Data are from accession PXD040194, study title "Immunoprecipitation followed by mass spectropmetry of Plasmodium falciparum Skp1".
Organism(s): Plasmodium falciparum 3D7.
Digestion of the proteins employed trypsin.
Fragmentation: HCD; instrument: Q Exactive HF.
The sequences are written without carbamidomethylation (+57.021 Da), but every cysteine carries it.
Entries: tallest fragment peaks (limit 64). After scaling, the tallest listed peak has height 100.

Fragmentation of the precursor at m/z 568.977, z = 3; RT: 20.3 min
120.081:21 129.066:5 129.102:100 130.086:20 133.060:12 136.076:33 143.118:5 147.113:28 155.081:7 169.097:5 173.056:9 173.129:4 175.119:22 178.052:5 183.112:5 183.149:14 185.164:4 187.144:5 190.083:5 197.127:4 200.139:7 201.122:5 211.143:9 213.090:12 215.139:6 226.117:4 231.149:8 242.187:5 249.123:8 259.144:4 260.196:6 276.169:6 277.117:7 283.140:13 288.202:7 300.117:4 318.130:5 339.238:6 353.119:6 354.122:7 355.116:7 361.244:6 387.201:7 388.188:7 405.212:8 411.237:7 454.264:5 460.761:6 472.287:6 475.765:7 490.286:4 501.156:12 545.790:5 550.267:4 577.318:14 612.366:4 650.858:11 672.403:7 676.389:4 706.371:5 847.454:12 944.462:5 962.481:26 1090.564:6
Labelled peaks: y1 +K (147.11) | y2 +I (260.20) | y3 +T (361.24) | y4 +E (490.29) | y5 +S (577.32) | y6 +V (676.39) | y8 +GN (847.45) | y9 +N[+0.9840] (962.48) | y10 +K (1090.56) | y10²⁺ (545.79) | y12²⁺ +PL (650.86) | b2 +KF (276.17) | b3 +E (405.21) | y1-H2O (129.10) | y1-NH3 (130.09) | y2-H2O (242.19) | y9-H2O (944.46) | y13-H2O²⁺ (706.37) | b2-NH3 (259.14) | b3-H2O (387.20) | b3-NH3 (388.19) | int(SET-H2O) (300.12) | int(SET) (318.13) | int(PLK) (339.24) | int(PLKN[+0.9840]) (454.26) | Imm-F (120.08)
Potential peptides: {"KFEPLKN[+0.9840]GNVSETIK": "very strong"}
Calculated monoisotopic mass: 1703.9094 Da
Bond coverage: 11 of 14
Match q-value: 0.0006
Taxon: Plasmodium falciparum